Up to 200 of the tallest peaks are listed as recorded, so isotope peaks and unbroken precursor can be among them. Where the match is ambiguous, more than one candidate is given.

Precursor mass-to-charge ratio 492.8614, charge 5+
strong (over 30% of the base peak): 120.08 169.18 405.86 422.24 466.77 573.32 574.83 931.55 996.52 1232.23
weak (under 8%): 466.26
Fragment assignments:
422.24	y4
931.55	b8
573.32	b10^2
120.08	F immonium
Leading candidate: NKKPHLNVVDLPEM(ox)FLM(ox)GAFK [low]
Measured neutral mass: 2459.271 Da

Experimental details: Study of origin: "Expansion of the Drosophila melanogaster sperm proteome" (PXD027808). The sample material stems from Drosophila melanogaster. Proteomic analysis of sperm isolated from seminal vesicles of Drosophila melanogaster males to expand the sperm proteome. Sperm came from 7-day-old virgin and mated males, about 300 males pooled per replicate, with two biological replicates per condition planned. Experimental condition: strain: w1118; material: sperm from seminal vesicles; time: 7 days old; medium: cornmeal medium. Digestion: trypsin. The instrument in this experiment was Q Exactive.